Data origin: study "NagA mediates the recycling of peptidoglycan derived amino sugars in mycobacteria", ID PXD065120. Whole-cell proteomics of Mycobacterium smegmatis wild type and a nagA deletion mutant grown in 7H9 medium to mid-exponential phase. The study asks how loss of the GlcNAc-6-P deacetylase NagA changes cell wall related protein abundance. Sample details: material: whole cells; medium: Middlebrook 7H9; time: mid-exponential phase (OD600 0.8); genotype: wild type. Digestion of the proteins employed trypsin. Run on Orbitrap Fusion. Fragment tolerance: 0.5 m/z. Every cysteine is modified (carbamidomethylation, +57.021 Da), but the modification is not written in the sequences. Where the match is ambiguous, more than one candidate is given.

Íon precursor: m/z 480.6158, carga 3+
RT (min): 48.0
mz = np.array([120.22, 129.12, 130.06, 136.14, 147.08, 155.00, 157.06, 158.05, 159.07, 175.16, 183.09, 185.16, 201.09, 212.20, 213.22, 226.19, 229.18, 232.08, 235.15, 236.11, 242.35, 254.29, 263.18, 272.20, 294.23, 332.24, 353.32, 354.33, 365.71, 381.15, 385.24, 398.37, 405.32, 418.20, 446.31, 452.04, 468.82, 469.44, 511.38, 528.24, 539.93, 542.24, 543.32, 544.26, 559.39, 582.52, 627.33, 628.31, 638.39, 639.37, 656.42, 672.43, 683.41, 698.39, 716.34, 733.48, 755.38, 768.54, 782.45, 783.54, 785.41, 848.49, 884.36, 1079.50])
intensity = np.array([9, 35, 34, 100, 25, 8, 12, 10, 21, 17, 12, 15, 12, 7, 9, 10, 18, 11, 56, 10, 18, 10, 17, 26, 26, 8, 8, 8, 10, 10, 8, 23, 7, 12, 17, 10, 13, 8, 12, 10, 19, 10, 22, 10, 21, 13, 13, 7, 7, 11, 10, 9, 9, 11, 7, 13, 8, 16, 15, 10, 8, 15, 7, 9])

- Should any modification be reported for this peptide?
  Nope.

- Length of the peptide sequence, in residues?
  Its length is 12 residues.

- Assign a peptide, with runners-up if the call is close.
  #1 IRQLQELLNNAK	confident

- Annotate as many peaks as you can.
  y1+ 147.08; y3+ 332.24; y4+ 446.31; y5+ 559.39; y6+ 672.43; b3+ 398.37; b4+ 511.38; b5+ 639.37; b6+ 768.54; y1-H2O+ 129.12; b11-H2O++ 638.39; a2+ 242.35

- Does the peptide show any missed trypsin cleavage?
  Total missed: 1 (after R2).

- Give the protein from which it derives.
  Transcription elongation factor GreA (greA, A0R2X1), residues 64 to 75.

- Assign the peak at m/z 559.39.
  m/z 559.39 is due to y5+, that is, the last 5 residues (LNNAK), charge 1+.